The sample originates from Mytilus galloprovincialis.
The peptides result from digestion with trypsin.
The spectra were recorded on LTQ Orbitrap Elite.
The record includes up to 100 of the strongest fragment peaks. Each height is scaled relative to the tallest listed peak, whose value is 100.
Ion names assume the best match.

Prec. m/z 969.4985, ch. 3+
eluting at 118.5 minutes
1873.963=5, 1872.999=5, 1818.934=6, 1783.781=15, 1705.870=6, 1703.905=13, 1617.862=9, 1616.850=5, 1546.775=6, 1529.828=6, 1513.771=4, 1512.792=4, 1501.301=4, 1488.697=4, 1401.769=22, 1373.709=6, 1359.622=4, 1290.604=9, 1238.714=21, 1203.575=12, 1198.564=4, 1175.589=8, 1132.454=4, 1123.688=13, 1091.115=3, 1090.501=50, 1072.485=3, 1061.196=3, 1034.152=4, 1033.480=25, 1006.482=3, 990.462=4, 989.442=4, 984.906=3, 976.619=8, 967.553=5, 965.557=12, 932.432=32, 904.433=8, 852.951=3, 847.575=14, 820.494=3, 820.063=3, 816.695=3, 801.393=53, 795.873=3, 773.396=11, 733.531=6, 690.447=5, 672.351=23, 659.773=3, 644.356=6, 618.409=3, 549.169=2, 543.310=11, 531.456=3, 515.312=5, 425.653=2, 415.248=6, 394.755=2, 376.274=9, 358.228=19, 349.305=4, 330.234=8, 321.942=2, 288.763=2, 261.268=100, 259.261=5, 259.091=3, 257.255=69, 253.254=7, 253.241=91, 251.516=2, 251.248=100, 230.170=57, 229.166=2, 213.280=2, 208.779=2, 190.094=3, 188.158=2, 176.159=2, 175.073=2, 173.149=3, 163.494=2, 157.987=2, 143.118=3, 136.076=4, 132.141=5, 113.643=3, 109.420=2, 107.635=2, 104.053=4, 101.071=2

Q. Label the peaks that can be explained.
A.
m/z 101.07: imm Q
m/z 104.05: imm M
m/z 136.08: imm Y
m/z 230.17: whole tag
m/z 330.23: a1
m/z 358.23: b1
m/z 376.27: y1
m/z 415.25: b2
m/z 515.31: a3
m/z 543.31: b3
m/z 644.36: a4
m/z 672.35: b4
m/z 733.53: y2
m/z 773.40: a5
m/z 801.39: b5
m/z 847.58: y3
m/z 904.43: a6
m/z 932.43: b6
m/z 976.62: y4
m/z 1033.48: b7
m/z 1072.49: b8-H2O
m/z 1090.50: b8
m/z 1123.69: y5
m/z 1175.59: a9
m/z 1203.58: b9
m/z 1238.71: y6
m/z 1290.60: b10
m/z 1359.62: b11-H2O
m/z 1401.77: y7
m/z 1488.70: b12-NH3
m/z 1512.79: y8-NH3
m/z 1529.83: y8
m/z 1616.85: y9
m/z 1617.86: y9 iso1
m/z 1703.91: y10
m/z 1783.78: b14

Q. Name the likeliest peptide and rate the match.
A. (+229.16)-QGQEEMTGISSQYDFENK(+229.16)K(+229.16)
Match probability: 99%

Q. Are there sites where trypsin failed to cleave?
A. Number missed: 1, directly after K18.

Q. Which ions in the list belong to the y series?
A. y1, y2, y3, y4, y5, y6, y7, y8, y9 and y10.

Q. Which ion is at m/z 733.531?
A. Ion y2 is the peak at m/z 733.531: the last 2 residues (KK), charge 1+.

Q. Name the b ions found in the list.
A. b1, b2, b3, b4, b5, b6, b7, b8, b9, b10 and b14.